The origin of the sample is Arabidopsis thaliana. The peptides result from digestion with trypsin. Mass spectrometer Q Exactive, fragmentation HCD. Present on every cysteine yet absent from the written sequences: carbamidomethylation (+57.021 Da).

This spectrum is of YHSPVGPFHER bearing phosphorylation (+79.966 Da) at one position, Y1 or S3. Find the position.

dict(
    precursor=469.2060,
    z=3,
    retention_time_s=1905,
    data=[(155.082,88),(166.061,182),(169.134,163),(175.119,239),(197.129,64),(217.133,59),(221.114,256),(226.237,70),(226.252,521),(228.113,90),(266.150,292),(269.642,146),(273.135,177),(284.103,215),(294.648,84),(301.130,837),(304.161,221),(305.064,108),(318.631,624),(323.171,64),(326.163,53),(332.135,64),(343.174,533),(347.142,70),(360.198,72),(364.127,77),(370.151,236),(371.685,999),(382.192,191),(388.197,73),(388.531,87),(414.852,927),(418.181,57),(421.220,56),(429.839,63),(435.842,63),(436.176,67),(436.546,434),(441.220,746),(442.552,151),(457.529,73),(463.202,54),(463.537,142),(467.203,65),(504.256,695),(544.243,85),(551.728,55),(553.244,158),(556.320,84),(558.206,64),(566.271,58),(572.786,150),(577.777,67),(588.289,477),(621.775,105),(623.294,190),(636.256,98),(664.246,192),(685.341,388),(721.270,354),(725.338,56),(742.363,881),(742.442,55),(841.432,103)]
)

Assigned site S3: YHS(+79.97)PVGPFHER. For b2+ at 301.130, y9++ at 553.244 and y10++ at 621.775, S3 gives a match and placement on Y1 gives none.

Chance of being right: 99%
Marked peaks:
155.082: internal GP
169.134: internal PV-CO
175.119: y1+
197.129: internal PV
221.114: y3++
273.135: a2+
294.648: y4++
301.130: b2+
304.161: y2+
305.064: internal HS(+79.97)
343.174: y5++
364.127: internal S(+79.97)PV
370.151: b3-H3PO4+
371.685: y6++
414.852: y10+++
421.220: y7++
436.546: p-H3PO4+++
441.220: y3+
463.202: p-H2O+++
467.203: b4-H3PO4+
504.256: y9-H3PO4++
544.243: y9-H2O++
551.728: b9++
553.244: y9++
566.271: b5-H3PO4+
572.786: y10-H3PO4++
588.289: y4+
621.775: y10++
623.294: b6-H3PO4+
636.256: a5+
664.246: b5+
685.341: y5+
721.270: b6+
725.338: y6-NH3+
742.363: y6+
841.432: y7+